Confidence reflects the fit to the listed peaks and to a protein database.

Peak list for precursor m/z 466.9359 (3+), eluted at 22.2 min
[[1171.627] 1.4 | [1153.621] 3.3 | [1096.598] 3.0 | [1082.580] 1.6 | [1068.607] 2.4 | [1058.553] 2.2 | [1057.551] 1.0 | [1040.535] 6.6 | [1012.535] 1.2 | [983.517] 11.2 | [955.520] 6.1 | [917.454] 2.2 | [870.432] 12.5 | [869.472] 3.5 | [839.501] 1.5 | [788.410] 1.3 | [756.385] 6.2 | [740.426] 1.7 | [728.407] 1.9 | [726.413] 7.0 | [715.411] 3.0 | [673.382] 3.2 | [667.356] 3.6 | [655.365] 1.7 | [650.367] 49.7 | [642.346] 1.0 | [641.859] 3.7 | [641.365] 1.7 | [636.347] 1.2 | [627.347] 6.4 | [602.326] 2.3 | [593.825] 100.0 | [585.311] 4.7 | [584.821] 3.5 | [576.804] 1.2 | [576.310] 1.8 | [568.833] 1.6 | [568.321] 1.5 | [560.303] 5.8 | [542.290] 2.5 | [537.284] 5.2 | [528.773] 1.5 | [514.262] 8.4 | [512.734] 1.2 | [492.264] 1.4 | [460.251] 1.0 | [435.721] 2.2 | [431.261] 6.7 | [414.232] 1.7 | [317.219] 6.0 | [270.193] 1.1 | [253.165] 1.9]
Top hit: VILREDIENLGK
Chance of being right: 99%
PTMs: none; Calculated mass: 1397.7878 Da; Matched intensity: 69%; Bond coverage: 9 of 11; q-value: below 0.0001; Protein match: Large ribosomal subunit protein bL9 (rplI, Q1D289); Neutral mass: 1397.786 Da
Labelled peaks: 270.193 is int. LR, 317.219 is y3, 414.232 is y4-NH3, 431.261 is y4, 514.262 is int. LRED, 528.773 is y9-NH3++, 537.284 is y9++, 542.290 is y5-H2O, 560.303 is y5, 584.821 is y10-H2O++, 585.311 is y10-NH3++, 593.825 is y10++, 641.365 is y11-H2O++, 641.859 is y11-NH3++, 650.367 is y11++, 673.382 is y6, 726.413 is b6, 788.410 is y7, 839.501 is b7, 917.454 is y8, 1082.580 is b9

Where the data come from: Source organism: Myxococcus xanthus. The sample: material: cells; treatment: biotin 100 µM and cephalexin 35 µg/ml; time: 4 h; medium: 1% CTT liquid medium; extract: streptavidin enrichment of biotinylated proteins, on-bead tryptic digest. Protease for the digest: trypsin. Note that the data were acquired on Orbitrap Exploris 480 with HCD fragmentation.